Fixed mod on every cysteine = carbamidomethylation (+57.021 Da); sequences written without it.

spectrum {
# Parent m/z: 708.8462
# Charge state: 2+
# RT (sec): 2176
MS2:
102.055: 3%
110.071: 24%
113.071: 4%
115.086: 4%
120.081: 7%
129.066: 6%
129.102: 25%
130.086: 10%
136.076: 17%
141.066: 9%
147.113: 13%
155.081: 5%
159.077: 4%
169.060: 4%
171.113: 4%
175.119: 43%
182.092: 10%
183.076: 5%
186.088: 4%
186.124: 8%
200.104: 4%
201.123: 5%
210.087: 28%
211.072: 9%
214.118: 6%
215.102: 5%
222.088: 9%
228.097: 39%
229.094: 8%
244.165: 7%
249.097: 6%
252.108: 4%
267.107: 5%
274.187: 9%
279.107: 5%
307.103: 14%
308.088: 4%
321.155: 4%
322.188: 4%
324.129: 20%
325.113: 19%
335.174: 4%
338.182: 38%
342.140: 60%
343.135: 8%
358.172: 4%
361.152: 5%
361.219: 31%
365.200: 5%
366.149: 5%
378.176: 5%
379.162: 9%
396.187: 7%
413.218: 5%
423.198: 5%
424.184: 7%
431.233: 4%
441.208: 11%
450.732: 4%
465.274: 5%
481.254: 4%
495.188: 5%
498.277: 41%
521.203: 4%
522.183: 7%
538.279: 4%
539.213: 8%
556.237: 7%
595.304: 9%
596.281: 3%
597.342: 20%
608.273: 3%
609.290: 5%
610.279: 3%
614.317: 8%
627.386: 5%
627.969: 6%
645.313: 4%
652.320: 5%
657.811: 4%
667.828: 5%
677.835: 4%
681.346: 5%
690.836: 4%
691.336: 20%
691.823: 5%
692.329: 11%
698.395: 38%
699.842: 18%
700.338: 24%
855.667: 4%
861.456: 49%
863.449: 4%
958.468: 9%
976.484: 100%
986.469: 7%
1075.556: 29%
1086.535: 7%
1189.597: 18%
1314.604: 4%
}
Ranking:
1. (ac)-ANNVDYTVHSVR, 25%
2. none of these, 75%
Ion assignments: 110.071 imm. H, 136.076 imm. Y, 175.119 y1, 186.124 NV-CO internal, 200.104 a2, 201.123 TV internal, 210.087 b2-H2O, 211.072 b2-NH3, 214.118 NV internal, 215.102 VD internal, 228.097 b2, 229.094 NN internal, 274.187 y2, 324.129 b3-H2O, 325.113 b3-NH3, 338.182 TVH internal, 342.140 b3, 361.219 y3, 423.198 b4-H2O, 424.184 b4-NH3, 431.233 y7++, 441.208 b4, 481.254 y4-NH3, 498.277 y4, 538.279 y9++, 539.213 b5-NH3, 556.237 b5, 595.304 y10++, 597.342 y5, 652.320 y11++, 698.395 y6, 699.842 precursor-H2O++, 700.338 precursor-NH3++, 861.456 y7, 958.468 y8-H2O, 976.484 y8, 1075.556 y9, 1189.597 y10

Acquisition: Derived from Mus musculus. Sample conditions: strain: C57BL/6; material: jejunum enterocytes. Proteolytic enzyme: trypsin. These are HCD spectra.